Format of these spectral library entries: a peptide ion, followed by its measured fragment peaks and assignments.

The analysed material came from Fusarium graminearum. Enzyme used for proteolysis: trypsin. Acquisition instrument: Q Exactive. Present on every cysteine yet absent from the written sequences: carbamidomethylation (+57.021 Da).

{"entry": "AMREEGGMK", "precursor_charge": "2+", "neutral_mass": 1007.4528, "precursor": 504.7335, "x": [70.066, 72.082, 73.048, 80.117, 84.045, 84.077, 84.082, 86.097, 91.058, 101.108, 102.056, 104.054, 110.072, 112.088, 113.071, 115.087, 127.087, 129.103, 130.078, 130.087, 139.088, 147.113, 149.045, 167.056, 173.092, 175.090, 175.120, 224.943, 260.143, 273.147, 278.154, 282.052, 299.062, 301.060, 359.031, 359.187, 363.493, 392.196, 393.683, 400.986, 417.032, 418.997, 469.214, 471.730, 485.739, 488.230, 495.732, 496.221, 544.289, 589.279, 590.271, 617.271, 650.282, 660.273, 674.295, 703.323, 731.316, 733.436, 786.361, 789.356, 834.362, 862.359, 879.388, 880.368], "abundance": [14, 9, 11, 3, 4, 5, 84, 8, 9, 7, 3, 62, 12, 3, 6, 8, 20, 100, 6, 80, 3, 79, 10, 14, 3, 10, 7, 3, 3, 4, 17, 4, 12, 6, 3, 10, 3, 17, 10, 22, 4, 35, 6, 5, 4, 6, 12, 5, 6, 8, 3, 12, 8, 4, 10, 18, 81, 4, 4, 7, 66, 37, 6, 12], "ann": ["", "", "", "", "Imm-E-H2O", "", "Imm-K-NH3", "", "", "Imm-K", "Imm-E", "Imm-M", "", "Imm-R-NH3", "", "", "", "y1-H2O+", "", "y1-NH3+", "", "y1+", "", "", "", "a2+", "", "", "y2-H2O+", "", "y2+", "", "", "", "", "b3+", "", "y4+", "", "", "", "", "y8++", "", "", "b4+", "precursor-H2O++", "precursor-NH3++", "", "a5+", "", "b5+", "y6+", "", "b6+", "a7+", "b7+", "", "", "y7-NH3+", "a8+", "b8+", "", ""]}
Confidence in the match: 0.99

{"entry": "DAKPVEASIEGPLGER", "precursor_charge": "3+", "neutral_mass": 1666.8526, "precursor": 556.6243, "x": [120.081, 127.087, 129.103, 136.076, 141.066, 147.113, 155.082, 158.093, 159.077, 169.134, 173.129, 175.119, 183.150, 187.072, 197.129, 199.181, 201.124, 210.026, 215.140, 243.135, 251.122, 266.115, 272.173, 286.165, 314.675, 320.669, 326.174, 344.157, 351.203, 361.184, 369.214, 384.189, 390.699, 397.210, 399.706, 402.197, 466.229, 473.235, 474.269, 484.243, 511.291, 515.320, 525.306, 554.299, 571.322, 594.320, 611.319, 612.332, 628.343, 640.331, 693.357, 700.401, 711.369, 739.375, 740.368, 757.386, 780.390, 791.427, 798.402, 832.457, 870.474, 893.479, 911.488, 957.506], "abundance": [6, 4, 17, 3, 3, 3, 6, 3, 7, 7, 10, 19, 5, 6, 7, 6, 8, 3, 4, 3, 3, 6, 10, 12, 4, 3, 12, 4, 4, 28, 3, 4, 6, 14, 4, 3, 6, 4, 14, 8, 8, 3, 3, 3, 43, 4, 6, 7, 100, 15, 3, 4, 19, 17, 5, 82, 30, 3, 31, 4, 10, 4, 6, 4], "ann": ["", "int(GP-CO)", "", "", "", "", "int(GP)", "y1-NH3+", "a2+", "int(PV-CO)", "int(SI-CO)", "y1+", "", "b2+", "int(PV)", "", "int(SI)", "", "int(IE-CO)", "int(IE)", "", "", "", "y5++", "y6++", "b6++", "int(PVE)", "y3-NH3+", "", "y3+", "", "", "b8-H2O++", "int(PVEA)", "b8++", "", "", "", "y4+", "int(PVEAS)", "b5+", "", "", "y5-NH3+", "y5+", "", "y6-NH3+", "", "y6+", "b6+", "b7-H2O+", "", "b7+", "y7-H2O+", "", "y7+", "b8-H2O+", "", "b8+", "", "y8+", "b9-H2O+", "b9+", "y9+"]}
Confidence in the match: 0.99

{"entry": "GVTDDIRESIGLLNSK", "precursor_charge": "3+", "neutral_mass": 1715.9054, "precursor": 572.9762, "x": [120.081, 129.103, 130.087, 136.076, 147.113, 157.098, 159.092, 171.113, 183.113, 197.129, 200.140, 201.124, 215.140, 216.098, 216.135, 217.083, 228.135, 234.145, 242.150, 244.166, 258.146, 331.162, 332.110, 339.168, 341.219, 348.189, 412.257, 461.275, 475.289, 490.303, 558.825, 566.973, 588.378, 606.364, 606.856, 615.366, 631.380, 640.365, 672.879, 674.425, 701.456, 721.883, 730.395, 769.458, 771.913, 772.410, 780.917, 785.916, 799.360, 817.367, 882.544, 884.483, 916.549, 930.448, 955.455, 973.455, 987.478, 997.571, 999.513, 1072.561, 1100.562, 1185.654, 1213.649, 1327.687], "abundance": [5, 100, 7, 6, 13, 20, 5, 4, 6, 4, 15, 11, 8, 4, 6, 5, 13, 24, 5, 5, 5, 10, 6, 7, 18, 24, 4, 14, 5, 4, 5, 4, 5, 4, 5, 43, 27, 4, 23, 4, 4, 4, 21, 7, 6, 10, 73, 5, 5, 8, 5, 4, 11, 5, 4, 5, 13, 5, 4, 6, 21, 6, 12, 8], "ann": ["", "a2+", "y1-NH3+", "", "y1+", "b2+", "", "int(IG)", "int(VT-H2O)", "", "", "int(VT)", "", "", "y2-H2O+", "int(TD)", "", "y2+", "", "", "b3+", "y3-NH3+", "int(TDD)", "", "int(LLN)", "y3+", "", "y4+", "", "", "y10++", "precursor-H2O+++", "", "y11-H2O++", "y11-NH3++", "y11++", "y6+", "", "y12++", "", "", "y13-NH3++", "y13++", "", "y14-H2O++", "y14-NH3++", "y14++", "b15++", "", "", "", "", "", "", "b9-H2O+", "b9+", "", "", "", "", "", "", "", ""]}
Confidence in the match: 0.99

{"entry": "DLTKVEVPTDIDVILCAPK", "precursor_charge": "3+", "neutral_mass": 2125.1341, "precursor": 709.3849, "x": [147.114, 171.113, 181.098, 183.114, 185.165, 187.109, 187.144, 199.109, 199.181, 201.124, 215.103, 226.155, 229.119, 230.150, 244.166, 254.151, 296.125, 314.135, 315.204, 328.187, 330.166, 344.146, 345.158, 367.235, 387.207, 399.227, 427.220, 440.251, 441.270, 443.217, 456.283, 458.256, 475.234, 524.236, 529.333, 539.321, 540.784, 542.247, 556.298, 557.330, 588.319, 641.316, 668.364, 671.360, 672.346, 686.374, 701.404, 757.448, 767.431, 785.443, 800.472, 852.441, 870.461, 915.500, 983.542, 1028.583, 1080.568, 1098.569, 1143.611, 1190.141, 1244.655, 1245.658, 1255.658, 1326.693], "abundance": [8, 8, 5, 5, 5, 7, 6, 7, 4, 45, 4, 12, 21, 9, 60, 4, 22, 36, 25, 16, 8, 6, 6, 4, 8, 7, 5, 6, 6, 4, 17, 11, 41, 8, 5, 19, 6, 39, 4, 38, 64, 12, 6, 5, 6, 43, 64, 9, 12, 100, 36, 4, 11, 75, 6, 8, 5, 36, 9, 5, 5, 6, 4, 12], "ann": ["y1+", "int(PT-CO)", "int(PT-H2O)", "", "", "int(DV-CO)", "", "int(PT)", "", "a2+", "int(DV)", "y2-H2O+", "b2+", "int(TK)", "y2+", "", "int(PTD-H2O)", "int(PTD)", "y3+", "int(VEV)", "b3+", "int(DID)", "int(LCA)", "", "int(ILC)", "", "int(EVPT)", "b4-H2O+", "int(IDVI)", "int(DIDV)", "int(KVEV)", "", "y4+", "", "a5+", "b5-H2O+", "b10-H2O++", "int(PTDID)", "", "b5+", "y5+", "int(PTDIDV)", "b6-H2O+", "y12++", "", "b6+", "y6+", "a7+", "b7-H2O+", "b7+", "y7+", "", "", "y8+", "b9+", "y9+", "b10-H2O+", "b10+", "y10+", "", "y11+", "y11+ M+1", "", "b12+"]}
Confidence in the match: 0.99

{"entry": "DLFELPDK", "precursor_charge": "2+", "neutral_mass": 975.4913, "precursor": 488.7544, "x": [70.066, 72.082, 84.082, 86.097, 88.040, 89.061, 120.081, 129.103, 130.087, 133.087, 138.092, 141.103, 147.113, 156.103, 183.114, 183.150, 184.097, 185.093, 201.124, 211.145, 213.088, 229.119, 231.098, 233.166, 244.130, 249.124, 262.141, 277.119, 281.084, 283.081, 297.191, 326.172, 330.182, 341.184, 359.194, 374.699, 376.187, 390.203, 454.269, 472.278, 583.310, 601.321, 748.390], "abundance": [6, 2, 4, 26, 3, 2, 35, 7, 3, 1, 2, 5, 11, 4, 8, 1, 2, 1, 100, 1, 5, 16, 2, 2, 1, 6, 10, 13, 1, 3, 1, 2, 1, 5, 61, 1, 1, 2, 2, 21, 4, 9, 20], "ann": ["Imm-P", "", "Imm-K-NH3", "Imm-L/I", "a1+", "", "Imm-F", "y1-H2O+", "y1-NH3+", "", "", "", "y1+", "", "", "int(LP-CO)", "", "int(PD-CO)", "a2+", "int(LP)", "int(PD)", "b2+", "", "", "y2-H2O+", "int(FE-CO)", "y2+", "int(FE)", "", "", "", "int(LPD)", "", "y3-H2O+", "y3+", "y6++", "b3+", "int(LFE)", "y4-H2O+", "y4+", "y5-H2O+", "y5+", "y6+"]}
Confidence in the match: 0.99

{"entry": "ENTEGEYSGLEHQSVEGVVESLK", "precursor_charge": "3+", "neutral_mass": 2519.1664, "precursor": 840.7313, "x": [181.061, 185.129, 187.072, 199.072, 203.103, 213.087, 216.098, 226.083, 231.098, 244.093, 260.197, 281.125, 284.198, 299.136, 309.120, 327.131, 347.230, 397.282, 411.152, 438.164, 439.150, 456.174, 476.273, 487.325, 495.185, 496.173, 575.342, 641.849, 656.352, 698.389, 731.433, 805.925, 849.442, 849.943, 860.476, 889.467, 922.468, 930.974, 959.549, 995.497, 996.520, 997.554, 1001.444, 1014.994, 1015.502, 1024.009, 1024.506, 1046.576, 1079.525, 1080.026, 1088.526, 1112.583, 1130.521, 1139.052, 1139.553, 1157.612, 1168.600, 1169.603, 1174.640, 1281.685, 1282.688, 1311.694, 1395.775, 1440.746], "abundance": [12, 33, 9, 14, 10, 9, 12, 43, 13, 26, 12, 15, 62, 15, 26, 41, 30, 25, 9, 28, 13, 10, 27, 9, 18, 10, 24, 13, 20, 9, 30, 23, 38, 44, 29, 9, 10, 49, 14, 14, 12, 13, 10, 9, 17, 73, 100, 45, 10, 16, 21, 10, 10, 16, 33, 14, 27, 60, 25, 12, 39, 23, 13, 12], "ann": ["", "", "int(EG)", "", "int(TE-CO)", "int(TE-H2O)", "a2+", "b2-H2O+", "int(TE)", "b2+", "y2+", "", "", "", "", "b3-H2O+", "y3+", "", "", "", "", "b4-H2O+", "y4+", "", "", "", "y5+", "", "y12++", "", "y7+", "y15++", "y16++", "y16++ M+1", "y8+", "", "y17-NH3++", "y17++", "y9+", "y18++", "", "", "", "y19-H2O++", "y19-NH3++", "y19++", "y19++ M+1", "y10+", "y20-H2O++", "y20-H2O++ M+1", "y20++", "", "", "y21++", "y21++ M+1", "y11-NH3+", "", "", "y11+", "", "", "y12+", "", "y13+"]}
Confidence in the match: 0.99